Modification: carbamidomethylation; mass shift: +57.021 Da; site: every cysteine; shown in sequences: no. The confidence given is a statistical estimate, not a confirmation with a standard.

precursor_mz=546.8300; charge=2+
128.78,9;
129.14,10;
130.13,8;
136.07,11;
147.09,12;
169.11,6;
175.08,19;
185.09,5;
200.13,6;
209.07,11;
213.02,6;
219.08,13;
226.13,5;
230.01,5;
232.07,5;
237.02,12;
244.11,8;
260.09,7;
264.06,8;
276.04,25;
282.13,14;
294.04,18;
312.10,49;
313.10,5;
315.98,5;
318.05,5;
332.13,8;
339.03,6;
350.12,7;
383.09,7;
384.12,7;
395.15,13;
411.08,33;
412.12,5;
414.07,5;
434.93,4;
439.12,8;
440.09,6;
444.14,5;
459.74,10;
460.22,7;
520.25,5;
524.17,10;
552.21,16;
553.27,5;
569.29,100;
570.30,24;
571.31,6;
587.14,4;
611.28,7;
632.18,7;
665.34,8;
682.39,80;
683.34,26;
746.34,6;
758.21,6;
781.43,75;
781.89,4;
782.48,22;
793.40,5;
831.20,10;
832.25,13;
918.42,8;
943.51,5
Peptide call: SSHVIPALIR (99%)
Mods: none
Theoretical neutral mass: 1091.6451 Da
From protein: GDP-L-fucose synthase (fcl, Q118X7)
Residues: 182-191
Species: Trichodesmium erythraeum
Residues whose order the peaks leave open: S1-H3, P6-R10
Labelled peaks: {"569.29": "y(5)+", "682.39": "y(6)+", "781.43": "y(7)+", "312.10": "b(3)+", "411.08": "b(4)+", "524.17": "b(5)+", "384.12": "y(3)-NH3+", "552.21": "y(5)-NH3+", "665.34": "y(6)-NH3+", "294.04": "b(3)-H2O+", "147.09": "a(2)+", "383.09": "a(4)+", "175.08": "y(1)+ or b(2)+", "459.74": "y(8)++ or b(9)++", "918.42": "b(9)+ or y(8)+", "412.12": "b(4)+ isotope", "553.27": "y(5)-NH3+ isotope", "570.30": "y(5)+ isotope", "683.34": "y(6)+ isotope"}

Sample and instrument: Organism(s): Trichodesmium erythraeum IMS101. Recorded for this sample: strain: IMS101. The enzyme used for digestion was trypsin. Source instrument: Orbitrap Fusion. Fragment tolerance: 0.5 m/z.